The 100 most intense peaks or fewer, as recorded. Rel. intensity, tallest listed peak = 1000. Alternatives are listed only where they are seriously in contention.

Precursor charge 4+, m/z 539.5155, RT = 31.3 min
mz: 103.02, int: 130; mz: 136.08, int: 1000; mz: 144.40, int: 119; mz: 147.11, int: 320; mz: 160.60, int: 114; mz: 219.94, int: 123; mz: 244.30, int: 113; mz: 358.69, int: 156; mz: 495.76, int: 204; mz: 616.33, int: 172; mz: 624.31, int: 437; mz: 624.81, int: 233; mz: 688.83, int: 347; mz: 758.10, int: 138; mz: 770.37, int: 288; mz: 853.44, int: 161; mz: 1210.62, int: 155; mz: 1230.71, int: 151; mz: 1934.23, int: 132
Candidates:
  DKGITTYEAADHYAMDIIK 90%
Mods: none
Theoretical neutral mass: 2154.0303 Da
Share of listed intensity explained: 70%
Bonds covered: 6 of 18
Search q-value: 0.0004
From protein: Glu/Leu/Phe/Val dehydrogenase (CPZ25_019405, A0A4P9CF56)
Protein positions: 325-343
Protein's organism: Eubacterium maltosivorans
Neutral mass: 2154.033 Da
Explained peaks:
- 136.08: imm. Y
- 147.11: y1
- 495.76: y8++
- 616.33: b6
- 624.31: y11++
- 624.81: y11++ isotope
- 688.83: y12++
- 770.37: y13++
- 853.44: y7

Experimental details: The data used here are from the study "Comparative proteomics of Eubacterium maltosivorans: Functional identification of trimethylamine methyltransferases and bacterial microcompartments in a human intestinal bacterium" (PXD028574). Sample origin: Eubacterium maltosivorans. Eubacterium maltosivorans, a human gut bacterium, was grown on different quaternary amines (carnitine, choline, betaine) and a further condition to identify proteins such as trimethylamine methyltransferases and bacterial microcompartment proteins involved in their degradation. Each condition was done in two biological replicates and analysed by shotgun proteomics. Cell pellets were sonicated, reduced (DTT), denatured (urea), alkylated (acrylamide), cleaned up by PAC on speedbeads, trypsin-digested overnight; peptides analysed by nanoLC-MS/MS on an Orbitrap Exploris 480. Experimental condition: material: cells; medium: basal medium with 2.5 g/L peptone and 2.5 g/L yeast extract; treatment: betaine; dose: 20 mM; time: late exponential phase. Protein digestion was performed with trypsin. Data were collected with HCD fragmentation on Orbitrap Exploris 480.